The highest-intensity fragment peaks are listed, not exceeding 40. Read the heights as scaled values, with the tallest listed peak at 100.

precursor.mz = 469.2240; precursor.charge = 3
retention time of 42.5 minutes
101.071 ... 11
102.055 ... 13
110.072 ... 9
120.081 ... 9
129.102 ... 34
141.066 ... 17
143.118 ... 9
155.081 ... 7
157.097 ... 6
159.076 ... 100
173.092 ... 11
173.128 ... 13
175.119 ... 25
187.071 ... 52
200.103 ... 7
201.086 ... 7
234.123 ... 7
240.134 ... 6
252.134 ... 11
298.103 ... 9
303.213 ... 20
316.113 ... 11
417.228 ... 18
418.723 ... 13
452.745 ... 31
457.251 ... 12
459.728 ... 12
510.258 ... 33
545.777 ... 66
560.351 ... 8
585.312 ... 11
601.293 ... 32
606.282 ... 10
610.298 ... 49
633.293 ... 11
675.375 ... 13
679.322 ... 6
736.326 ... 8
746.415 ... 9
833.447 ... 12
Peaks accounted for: 175.119 y1 | 303.213 y2 | 560.351 y4 | 675.375 y5 | 746.415 y6 | 833.447 y7 | 417.228 y7^2+ | 452.745 y8^2+ | 510.258 y9^2+ | 545.777 y10^2+ | 610.298 y11^2+ | 187.071 b2 | 316.113 b3 | 601.293 y11-H2O^2+ | 298.103 b3-H2O | 159.076 a2 | 173.092 internal-AE-CO | 201.086 internal-AE | 102.055 immonium E
Candidate: DAEAN(deam)ASADKEKR
Estimated confidence: 0.99
Mass error: +1.5 ppm
Matched intensity: 69%
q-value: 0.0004
Order not shown by the fragments: D1-A2, K10-E11

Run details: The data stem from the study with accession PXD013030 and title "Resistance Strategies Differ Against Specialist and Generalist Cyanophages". Sample details: organism: Synechococcus; treatment: cyanophage infection. Digestion of the proteins employed trypsin. Instrument: Q Exactive; fragmentation: HCD.